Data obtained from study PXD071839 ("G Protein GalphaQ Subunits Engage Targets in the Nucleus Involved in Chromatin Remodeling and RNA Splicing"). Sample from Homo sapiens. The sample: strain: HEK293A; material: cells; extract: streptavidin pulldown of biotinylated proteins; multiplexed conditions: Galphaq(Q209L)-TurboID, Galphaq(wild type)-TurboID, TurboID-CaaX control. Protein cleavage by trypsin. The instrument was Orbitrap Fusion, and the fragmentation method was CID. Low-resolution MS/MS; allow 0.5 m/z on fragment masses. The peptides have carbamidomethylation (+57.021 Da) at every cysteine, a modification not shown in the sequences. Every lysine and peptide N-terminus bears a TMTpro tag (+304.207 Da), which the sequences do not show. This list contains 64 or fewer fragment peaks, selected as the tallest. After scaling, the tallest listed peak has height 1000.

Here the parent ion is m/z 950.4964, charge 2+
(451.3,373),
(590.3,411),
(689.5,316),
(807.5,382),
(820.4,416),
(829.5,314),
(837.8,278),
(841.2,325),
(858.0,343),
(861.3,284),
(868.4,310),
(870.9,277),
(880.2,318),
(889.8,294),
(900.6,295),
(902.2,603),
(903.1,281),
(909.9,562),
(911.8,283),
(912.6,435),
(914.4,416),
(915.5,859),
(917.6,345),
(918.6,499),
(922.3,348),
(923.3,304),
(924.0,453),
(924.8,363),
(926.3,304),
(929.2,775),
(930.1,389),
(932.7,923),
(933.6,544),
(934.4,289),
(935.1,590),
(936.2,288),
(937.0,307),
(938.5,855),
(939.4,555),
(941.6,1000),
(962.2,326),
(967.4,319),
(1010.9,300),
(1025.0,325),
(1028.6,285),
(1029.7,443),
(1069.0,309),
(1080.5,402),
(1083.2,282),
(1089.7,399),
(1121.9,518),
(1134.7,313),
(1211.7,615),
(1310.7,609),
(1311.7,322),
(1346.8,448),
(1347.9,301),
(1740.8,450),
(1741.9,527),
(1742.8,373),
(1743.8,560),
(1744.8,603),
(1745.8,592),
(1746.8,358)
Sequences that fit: {"SSGTSSGVLMVGPNFR": "90%"}
PTMs: only the fixed ones
Elemental formula: C75[13C]7H135N21[15N]2O26S
Calculated mass: 1898.9845 Da
Intensity explained: 20%
Neutral mass: 1898.978 Da
Interpreted peaks:
a2: 451.3
y5: 590.3
y6: 689.5
y7: 820.4
b7: 868.4
precursor-H2O++: 941.6
b8: 967.4
b9: 1080.5
y10: 1089.7
b10: 1211.7
b11: 1310.7
b11 13C: 1311.7